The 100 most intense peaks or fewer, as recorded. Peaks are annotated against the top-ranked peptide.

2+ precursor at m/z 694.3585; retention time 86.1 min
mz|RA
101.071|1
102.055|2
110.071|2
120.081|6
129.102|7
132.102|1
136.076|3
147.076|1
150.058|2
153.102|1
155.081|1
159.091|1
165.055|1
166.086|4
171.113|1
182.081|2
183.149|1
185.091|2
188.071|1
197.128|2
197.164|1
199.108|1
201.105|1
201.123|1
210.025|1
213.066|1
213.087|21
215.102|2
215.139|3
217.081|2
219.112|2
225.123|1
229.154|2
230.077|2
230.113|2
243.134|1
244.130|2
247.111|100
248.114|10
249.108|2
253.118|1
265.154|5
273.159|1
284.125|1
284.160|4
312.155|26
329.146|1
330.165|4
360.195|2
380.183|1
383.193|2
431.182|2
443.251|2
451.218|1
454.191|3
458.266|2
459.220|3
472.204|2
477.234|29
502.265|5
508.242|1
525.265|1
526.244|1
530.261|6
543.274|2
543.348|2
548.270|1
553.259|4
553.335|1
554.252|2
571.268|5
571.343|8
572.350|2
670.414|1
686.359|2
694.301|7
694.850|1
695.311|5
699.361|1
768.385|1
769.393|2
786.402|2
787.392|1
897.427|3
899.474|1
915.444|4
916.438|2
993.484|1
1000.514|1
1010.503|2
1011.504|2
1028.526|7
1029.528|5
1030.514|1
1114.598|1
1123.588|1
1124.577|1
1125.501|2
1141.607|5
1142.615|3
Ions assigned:
y2 247.111
y2 isotope 248.114
b9 1028.526
b9 isotope 1029.528
b10 1141.607
b5 571.268
b5-H2O 553.259
b8 915.444
a3 330.165
b10 isotope 1142.615
a2 215.139
b4-H2O 454.191
b8-H2O 897.427
b5-NH3 554.252
b7 786.402
y1 150.058
b9-NH3 1011.504
b4 472.204
int(SEII) 443.251
int(DN) 230.077
b9-H2O 1010.503
a1 102.055
a5 543.274
y3 360.195
int(SE) 217.081
b6 699.361
b2 243.134
b10-H2O 1123.588
b7-H2O 768.385
int(DNV) 329.146
b2-H2O 225.123
Candidates:
* ELDNVKSEIIPM [0.99]
Modifications: none | Elemental formula: C60H102N14O21S | Theoretical neutral mass: 1386.7065 Da | Share of listed intensity explained: 46% | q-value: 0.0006 | Taxon: Homo sapiens | Measured neutral mass: 1386.702 Da | Residues whose order the peaks leave open: E1-L2, D3-N4

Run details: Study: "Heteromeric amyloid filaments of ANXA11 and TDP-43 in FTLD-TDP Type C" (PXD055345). Material from Homo sapiens was analysed. Recorded for this sample: material: prefrontal cortex, sarkosyl-insoluble filament extract; clinical group: FTLD-TDP type C; extract: sarkosyl-insoluble, chymotrypsin digest; fraction: 2. Cleaved with chymotrypsin. Precursors were fragmented using HCD; instrument: Q Exactive Plus.